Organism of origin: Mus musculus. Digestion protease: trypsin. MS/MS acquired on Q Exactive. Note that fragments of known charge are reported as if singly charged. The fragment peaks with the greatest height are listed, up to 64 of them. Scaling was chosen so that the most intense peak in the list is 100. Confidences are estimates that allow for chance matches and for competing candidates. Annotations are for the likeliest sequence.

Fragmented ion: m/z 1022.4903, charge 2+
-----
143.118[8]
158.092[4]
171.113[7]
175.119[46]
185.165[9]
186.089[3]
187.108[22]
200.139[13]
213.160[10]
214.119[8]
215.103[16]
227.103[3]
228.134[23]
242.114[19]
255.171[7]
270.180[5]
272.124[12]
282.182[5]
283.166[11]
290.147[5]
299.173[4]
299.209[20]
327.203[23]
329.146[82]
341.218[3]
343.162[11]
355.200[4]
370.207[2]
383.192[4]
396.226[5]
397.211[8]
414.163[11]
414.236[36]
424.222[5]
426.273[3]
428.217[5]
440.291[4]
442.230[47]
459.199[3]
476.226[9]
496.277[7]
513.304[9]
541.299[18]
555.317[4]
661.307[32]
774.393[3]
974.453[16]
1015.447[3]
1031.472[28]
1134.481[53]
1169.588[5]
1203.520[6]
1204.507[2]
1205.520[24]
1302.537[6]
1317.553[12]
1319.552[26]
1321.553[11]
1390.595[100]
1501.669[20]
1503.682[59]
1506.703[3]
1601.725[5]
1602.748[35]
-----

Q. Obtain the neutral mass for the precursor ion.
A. The neutral mass is 2042.966 Da, from (m/z − 1.00728) × 2.

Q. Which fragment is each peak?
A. y1 +R (175.119) | y2 +D (290.147) | y3 +W (476.226) | y5 +GQ (661.307) | y6 +I (774.393) | y8 +PC (974.453) | y9 +G (1031.472) | y10 +C (1134.481) | y11 +A (1205.520) | y12 +N (1319.552) | y13 +A (1390.595) | y14 +L (1503.682) | y15 +V (1602.748) | b2 +DV (215.103) | b3 +G (272.124) | b4 +G (329.146) | b5 +I (442.230) | b6 +V (541.299) | y1-NH3 (158.092) | y3-NH3 (459.199) | y12-NH3 (1302.537) | b5-H2O (424.222) | a2 (187.108) | a5 (414.236) | a6 (513.304) | int GI-CO (143.118) | int GI (171.113) | int IV-CO (185.165) | int AN (186.089) | int IV (213.160) | int VGG (214.119) | int GGI (228.134) | int GIV (270.180) | int LAN (299.173) | int VGGI (327.203) | int LANA (370.207)

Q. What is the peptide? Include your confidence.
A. {"DVGGIVLANACGPCIGQWDR": "99%"}

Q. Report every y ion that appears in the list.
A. y1, y2, y3, y5, y6, y8, y9, y10, y11, y12, y13, y14 and y15.

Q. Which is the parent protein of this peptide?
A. Aconitate hydratase, mitochondrial (Aco2, Q99KI0), residues 438 to 457.